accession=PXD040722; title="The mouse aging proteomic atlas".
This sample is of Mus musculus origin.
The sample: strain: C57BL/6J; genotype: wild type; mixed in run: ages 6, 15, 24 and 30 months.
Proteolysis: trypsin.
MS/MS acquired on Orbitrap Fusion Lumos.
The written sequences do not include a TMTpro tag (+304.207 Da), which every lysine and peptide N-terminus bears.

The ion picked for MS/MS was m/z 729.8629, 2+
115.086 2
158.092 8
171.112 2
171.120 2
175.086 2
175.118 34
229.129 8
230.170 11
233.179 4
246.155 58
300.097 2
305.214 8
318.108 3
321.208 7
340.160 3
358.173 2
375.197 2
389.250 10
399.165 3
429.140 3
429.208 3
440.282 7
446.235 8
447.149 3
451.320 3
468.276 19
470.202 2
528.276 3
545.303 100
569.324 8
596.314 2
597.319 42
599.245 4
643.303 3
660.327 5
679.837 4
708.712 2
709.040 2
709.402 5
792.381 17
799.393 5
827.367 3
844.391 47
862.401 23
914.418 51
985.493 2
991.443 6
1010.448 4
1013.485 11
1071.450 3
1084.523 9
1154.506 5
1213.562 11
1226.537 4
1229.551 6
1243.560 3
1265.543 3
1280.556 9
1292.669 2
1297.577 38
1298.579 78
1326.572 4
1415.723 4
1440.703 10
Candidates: {"YEW[Oxidation]DVAEAR": 0.90}
PTMs: oxidation on W3
Chemical formula: C59[13C]7H96N14[15N]2O21
Calculated monoisotopic mass: 1457.7111 Da
Precursor mass error: +0.1 ppm
Organism: Mus musculus
Measured neutral mass: 1457.711 Da
Fragment ions:
m/z 158.092: y1-17
m/z 171.112: internal-VA
m/z 175.118: y1
m/z 229.129: y2-17
m/z 246.155: y2
m/z 305.214: tag ion
m/z 318.108: internal-W[Oxidation]D
m/z 358.173: y3-17
m/z 375.197: y3
m/z 429.140: internal-EW[Oxidation]D-18
m/z 429.208: y4-17
m/z 440.282: a1
m/z 446.235: y4
m/z 447.149: internal-EW[Oxidation]D
m/z 468.276: b1
m/z 528.276: y5-17
m/z 545.303: y5
m/z 569.324: a2
m/z 597.319: b2
m/z 643.303: y6-17
m/z 660.327: y6
m/z 799.393: b3
m/z 844.391: y7-18
m/z 862.401: y7
m/z 914.418: b4
m/z 985.493: a5
m/z 991.443: y8
m/z 1013.485: b5
m/z 1084.523: b6
m/z 1213.562: b7